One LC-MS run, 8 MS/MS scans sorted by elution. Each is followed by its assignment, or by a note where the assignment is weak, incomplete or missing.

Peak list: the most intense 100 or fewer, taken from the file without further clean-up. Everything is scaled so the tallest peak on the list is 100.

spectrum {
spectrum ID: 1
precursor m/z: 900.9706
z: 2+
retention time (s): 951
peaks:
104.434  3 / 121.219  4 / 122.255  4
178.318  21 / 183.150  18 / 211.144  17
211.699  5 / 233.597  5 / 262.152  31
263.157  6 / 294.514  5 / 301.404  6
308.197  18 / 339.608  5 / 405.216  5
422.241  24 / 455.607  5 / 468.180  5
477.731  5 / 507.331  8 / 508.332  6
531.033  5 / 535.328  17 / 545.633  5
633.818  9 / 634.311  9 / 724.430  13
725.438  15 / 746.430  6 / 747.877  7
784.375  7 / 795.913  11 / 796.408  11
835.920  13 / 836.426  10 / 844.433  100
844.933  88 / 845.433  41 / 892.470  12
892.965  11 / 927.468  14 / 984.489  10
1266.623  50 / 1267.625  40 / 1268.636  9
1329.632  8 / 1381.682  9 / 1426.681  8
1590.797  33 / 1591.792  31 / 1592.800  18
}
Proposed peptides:
1) IPPLNPGQGPGPNKGDSR (confidence 0.90)
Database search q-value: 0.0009
Measured neutral mass: 1799.927 Da
Marked peaks: a2+ = 183.150 | b2+ = 211.144 | y2+ = 262.152 | y2+ iso1 = 263.157 | b3+ = 308.197 | int(PPLN) = 422.241 | a5+ = 507.331 | b5+ = 535.328 | y13++ = 633.818 | y16++ = 795.913 | y16++ iso1 = 796.408 | y17-NH3++ = 835.920 | y17-NH3++ iso1 = 836.426 | y17++ = 844.433 | y17++ iso1 = 844.933 | y17++ iso2 = 845.433 | p-NH3++ = 892.470 | p-NH3++ iso1 = 892.965 | y9+ = 927.468 | y10+ = 984.489 | y13+ = 1266.623 | y13+ iso1 = 1267.625 | y13+ iso2 = 1268.636 | y16+ = 1590.797 | y16+ iso1 = 1591.792 | y16+ iso2 = 1592.800

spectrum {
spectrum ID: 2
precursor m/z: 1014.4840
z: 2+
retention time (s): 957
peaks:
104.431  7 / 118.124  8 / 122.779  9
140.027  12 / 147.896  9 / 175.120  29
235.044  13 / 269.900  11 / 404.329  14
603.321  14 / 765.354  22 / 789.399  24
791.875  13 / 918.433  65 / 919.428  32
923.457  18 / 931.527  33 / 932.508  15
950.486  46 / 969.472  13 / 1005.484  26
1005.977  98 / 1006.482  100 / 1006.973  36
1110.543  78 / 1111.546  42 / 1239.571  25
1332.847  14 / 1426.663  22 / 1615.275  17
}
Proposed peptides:
1) VAFERGEEPGKSC[Carbamidomethyl]GYSVR (confidence 0.60)
Measured neutral mass: 2026.953 Da
Marked peaks: y1+ = 175.120 | b5+ = 603.321 | b7+ = 789.399 | b8+ = 918.433 | b8+ iso1 = 919.428 | p-H2O++ = 1005.484 | p-NH3++ = 1005.977 | p-NH3++ iso1 = 1006.482 | y10+ = 1110.543 | y10+ iso1 = 1111.546 | y11+ = 1239.571

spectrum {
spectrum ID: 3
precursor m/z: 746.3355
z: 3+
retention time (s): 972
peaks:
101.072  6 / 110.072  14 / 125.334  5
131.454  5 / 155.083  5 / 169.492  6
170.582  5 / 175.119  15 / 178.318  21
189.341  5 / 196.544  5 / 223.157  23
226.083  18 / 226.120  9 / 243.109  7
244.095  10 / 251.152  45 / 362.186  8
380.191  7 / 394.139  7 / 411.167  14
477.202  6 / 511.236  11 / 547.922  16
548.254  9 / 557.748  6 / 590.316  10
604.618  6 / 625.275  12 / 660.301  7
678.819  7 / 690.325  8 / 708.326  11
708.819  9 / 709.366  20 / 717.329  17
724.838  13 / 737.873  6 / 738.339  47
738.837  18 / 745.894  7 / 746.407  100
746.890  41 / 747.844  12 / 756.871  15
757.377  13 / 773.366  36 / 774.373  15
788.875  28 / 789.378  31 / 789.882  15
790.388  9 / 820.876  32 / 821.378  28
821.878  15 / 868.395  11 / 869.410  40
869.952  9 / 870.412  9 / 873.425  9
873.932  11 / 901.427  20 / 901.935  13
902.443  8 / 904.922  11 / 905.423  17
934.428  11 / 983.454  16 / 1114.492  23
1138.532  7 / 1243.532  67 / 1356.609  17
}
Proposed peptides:
1) ENQGPAPQGMIM[Oxidation]GHPPQEM[Oxidation]R (confidence 0.90)
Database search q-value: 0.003
Measured neutral mass: 2235.985 Da
Marked peaks: imm. Q = 101.072 | imm. H = 110.072 | y1+ = 175.119 | b2-H2O+ = 226.083 | int(GPA) = 226.120 | b2+ = 244.095 | b4-H2O+ = 411.167 | y9++ = 557.748 | y12++ = 708.326 | y6-CH4SO+ = 709.366 | y6+ = 773.366 | y6+ iso1 = 774.373 | y14-CH4SO++ = 788.875 | y14-CH4SO++ iso1 = 789.378 | y14-CH4SO++ iso2 = 789.882 | y14-CH4SO++ iso3 = 790.388 | y14++ = 820.876 | y14++ iso1 = 821.378 | y14++ iso2 = 821.878 | y16++ = 904.922 | y16++ iso1 = 905.423 | y9+ = 1114.492

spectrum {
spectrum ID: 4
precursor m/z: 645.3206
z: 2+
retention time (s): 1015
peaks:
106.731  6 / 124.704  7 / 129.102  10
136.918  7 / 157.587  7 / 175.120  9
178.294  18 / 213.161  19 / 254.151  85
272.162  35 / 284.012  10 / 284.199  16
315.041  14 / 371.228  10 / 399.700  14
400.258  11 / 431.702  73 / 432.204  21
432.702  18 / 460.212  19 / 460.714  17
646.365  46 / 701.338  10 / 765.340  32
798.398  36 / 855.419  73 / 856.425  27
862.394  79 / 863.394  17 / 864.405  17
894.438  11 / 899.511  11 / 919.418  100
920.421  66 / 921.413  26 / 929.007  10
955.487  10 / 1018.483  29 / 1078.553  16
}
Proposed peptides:
1) ASIVGPPM[Oxidation]SC[Carbamidomethyl]VR (confidence 0.90)
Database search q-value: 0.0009
Measured neutral mass: 1288.627 Da
Marked peaks: y1+ = 175.120 | int(IV) = 213.161 | b3-H2O+ = 254.151 | b3+ = 272.162 | b4+ = 371.228 | y7-CH4SO++ = 399.700 | y7++ = 431.702 | y7++ iso1 = 432.204 | y7++ iso2 = 432.702 | y8++ = 460.212 | y8++ iso1 = 460.714 | y6+ = 765.340 | y7-CH4SO+ = 798.398 | y8-CH4SO+ = 855.419 | y8-CH4SO+ iso1 = 856.425 | y7+ = 862.394 | y7+ iso1 = 863.394 | y7+ iso2 = 864.405 | y8+ = 919.418 | y8+ iso1 = 920.421 | y9+ = 1018.483

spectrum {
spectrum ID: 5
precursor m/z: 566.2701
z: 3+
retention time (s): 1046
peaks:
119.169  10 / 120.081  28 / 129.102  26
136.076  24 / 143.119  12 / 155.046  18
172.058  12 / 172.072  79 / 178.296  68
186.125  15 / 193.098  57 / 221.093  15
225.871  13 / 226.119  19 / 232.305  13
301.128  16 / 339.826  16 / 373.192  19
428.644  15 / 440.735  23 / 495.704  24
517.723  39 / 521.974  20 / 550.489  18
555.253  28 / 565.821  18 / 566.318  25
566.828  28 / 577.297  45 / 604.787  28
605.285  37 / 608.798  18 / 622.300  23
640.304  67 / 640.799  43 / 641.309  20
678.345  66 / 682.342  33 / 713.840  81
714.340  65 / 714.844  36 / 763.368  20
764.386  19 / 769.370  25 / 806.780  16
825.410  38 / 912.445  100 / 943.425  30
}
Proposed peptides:
1) GNVFAVEAENREM[Oxidation]SK (confidence 0.90)
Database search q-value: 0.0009
Measured neutral mass: 1695.788 Da
Marked peaks: imm. F = 120.081 | y1-H2O+ = 129.102 | b2-NH3+ = 155.046 | b2+ = 172.072 | y9++ = 555.253 | y10++ = 604.787 | y10++ iso1 = 605.285 | y11++ = 640.304 | y12++ = 713.840 | y12++ iso1 = 714.340 | y12++ iso2 = 714.844 | y13++ = 763.368

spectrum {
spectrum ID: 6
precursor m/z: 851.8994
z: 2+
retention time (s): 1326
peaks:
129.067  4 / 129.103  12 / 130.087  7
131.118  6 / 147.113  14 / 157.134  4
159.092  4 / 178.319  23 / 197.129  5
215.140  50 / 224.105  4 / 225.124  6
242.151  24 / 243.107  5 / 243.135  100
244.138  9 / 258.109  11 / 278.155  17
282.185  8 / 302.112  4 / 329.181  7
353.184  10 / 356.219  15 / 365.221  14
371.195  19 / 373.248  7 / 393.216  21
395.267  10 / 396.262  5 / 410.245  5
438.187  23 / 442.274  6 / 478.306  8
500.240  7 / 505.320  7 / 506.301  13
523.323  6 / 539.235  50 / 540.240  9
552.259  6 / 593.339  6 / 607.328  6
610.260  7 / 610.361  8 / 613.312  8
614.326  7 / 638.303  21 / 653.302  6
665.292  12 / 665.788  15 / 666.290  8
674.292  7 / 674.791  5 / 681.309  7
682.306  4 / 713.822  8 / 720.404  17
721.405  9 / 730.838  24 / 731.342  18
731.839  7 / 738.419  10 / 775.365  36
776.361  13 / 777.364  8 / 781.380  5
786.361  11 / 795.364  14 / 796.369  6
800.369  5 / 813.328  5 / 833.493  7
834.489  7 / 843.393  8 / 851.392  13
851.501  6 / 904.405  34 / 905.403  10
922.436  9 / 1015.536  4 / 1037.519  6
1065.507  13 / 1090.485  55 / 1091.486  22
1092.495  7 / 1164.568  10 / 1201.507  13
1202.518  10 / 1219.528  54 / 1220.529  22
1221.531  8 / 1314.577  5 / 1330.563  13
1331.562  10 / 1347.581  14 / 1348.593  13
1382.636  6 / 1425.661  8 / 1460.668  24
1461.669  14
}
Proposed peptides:
1) IELQEWEHVTC[Carbamidomethyl]MK (confidence 0.99)
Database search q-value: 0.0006
Measured neutral mass: 1701.784 Da
Marked peaks: y1-H2O+ = 129.103 | y1-NH3+ = 130.087 | y1+ = 147.113 | imm. W = 159.092 | a2+ = 215.140 | b2-H2O+ = 225.124 | int(LQ) = 242.151 | b2+ = 243.135 | b2+ iso1 = 244.138 | int(QE) = 258.109 | y2+ = 278.155 | int(ELQ-H2O) = 353.184 | b3+ = 356.219 | int(ELQ) = 371.195 | y3+ = 438.187 | int(ELQE) = 500.240 | y4+ = 539.235 | y4+ iso1 = 540.240 | int(WEHV) = 552.259 | y9++ = 610.260 | b5+ = 613.312 | y5+ = 638.303 | y10-H2O++ = 665.292 | y10-NH3++ = 665.788 | y10-NH3++ iso1 = 666.290 | y10++ = 674.292 | y10++ iso1 = 674.791 | y11++ = 730.838 | y11++ iso1 = 731.342 | y11++ iso2 = 731.839 | y6+ = 775.365 | y6+ iso1 = 776.361 | y6+ iso2 = 777.364 | b6-H2O+ = 781.380 | y12-H2O++ = 786.361 | y12++ = 795.364 | p-NH3++ = 843.393 | y7+ = 904.405 | y7+ iso1 = 905.403 | b8+ = 1065.507 | y8+ = 1090.485 | y8+ iso1 = 1091.486 | y8+ iso2 = 1092.495 | b9+ = 1164.568 | y9-H2O+ = 1201.507 | y9-H2O+ iso1 = 1202.518 | y9+ = 1219.528 | y9+ iso1 = 1220.529 | y9+ iso2 = 1221.531 | y10-NH3+ = 1330.563 | y10-NH3+ iso1 = 1331.562 | y10+ = 1347.581 | y10+ iso1 = 1348.593 | b11+ = 1425.661 | y11+ = 1460.668 | y11+ iso1 = 1461.669

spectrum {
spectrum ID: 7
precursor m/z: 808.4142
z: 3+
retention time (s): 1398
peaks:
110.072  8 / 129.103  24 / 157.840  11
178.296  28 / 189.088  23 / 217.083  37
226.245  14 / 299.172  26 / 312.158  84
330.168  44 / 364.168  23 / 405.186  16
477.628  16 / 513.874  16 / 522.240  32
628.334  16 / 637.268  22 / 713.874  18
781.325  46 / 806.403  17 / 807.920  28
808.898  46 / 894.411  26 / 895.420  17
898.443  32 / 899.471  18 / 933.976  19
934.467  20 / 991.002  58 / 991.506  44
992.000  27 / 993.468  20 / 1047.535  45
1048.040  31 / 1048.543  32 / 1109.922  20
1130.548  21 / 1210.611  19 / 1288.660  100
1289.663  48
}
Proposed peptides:
1) DTILNAIEQHPVVVISGDTGC[Carbamidomethyl]GK (confidence 0.99)
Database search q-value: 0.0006
Measured neutral mass: 2422.221 Da
Marked peaks: imm. H = 110.072 | y1-H2O+ = 129.103 | a2+ = 189.088 | b2+ = 217.083 | int(LNA) = 299.172 | b3-H2O+ = 312.158 | b3+ = 330.168 | y3+ = 364.168 | y5+ = 522.240 | b6+ = 628.334 | y6+ = 637.268 | y8+ = 781.325 | y9+ = 894.411 | y9+ iso1 = 895.420 | y17++ = 898.443 | y18++ = 933.976 | y19++ = 991.002 | y19++ iso1 = 991.506 | y19++ iso2 = 992.000 | y10+ = 993.468 | y20++ = 1047.535 | y20++ iso1 = 1048.040 | y20++ iso2 = 1048.543 | b22-NH3++ = 1130.548 | y13+ = 1288.660 | y13+ iso1 = 1289.663

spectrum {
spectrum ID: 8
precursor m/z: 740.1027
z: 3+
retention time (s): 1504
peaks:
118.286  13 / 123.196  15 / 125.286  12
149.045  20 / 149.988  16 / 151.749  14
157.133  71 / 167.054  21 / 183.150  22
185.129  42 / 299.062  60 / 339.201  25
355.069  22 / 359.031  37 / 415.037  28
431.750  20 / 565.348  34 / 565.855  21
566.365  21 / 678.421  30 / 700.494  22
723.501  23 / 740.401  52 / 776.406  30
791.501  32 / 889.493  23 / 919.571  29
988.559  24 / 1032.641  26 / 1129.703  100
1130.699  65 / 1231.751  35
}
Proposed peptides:
1) AISAKGM[Oxidation]TLVTPLQLLLFASK (confidence 0.90)
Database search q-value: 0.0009
Measured neutral mass: 2217.286 Da
Marked peaks: a2+ = 157.133 | b2+ = 185.129 | y10++ = 565.348 | y6+ = 678.421 | b8+ = 776.406 | y7+ = 791.501 | b9+ = 889.493 | y8+ = 919.571 | b10+ = 988.559 | y9+ = 1032.641 | y10+ = 1129.703 | y10+ iso1 = 1130.699

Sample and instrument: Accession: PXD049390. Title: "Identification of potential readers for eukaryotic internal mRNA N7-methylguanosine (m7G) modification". The sample material stems from Homo sapiens. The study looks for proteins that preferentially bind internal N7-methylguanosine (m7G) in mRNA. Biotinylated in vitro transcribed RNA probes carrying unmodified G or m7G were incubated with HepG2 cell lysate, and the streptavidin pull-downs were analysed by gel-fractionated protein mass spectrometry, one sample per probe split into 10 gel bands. Experimental condition: strain: HepG2; material: cell lysate; extract: biotinylated RNA probe streptavidin pull-down; fraction: gel band 02. Enzyme: trypsin. Source instrument: Orbitrap Fusion Lumos.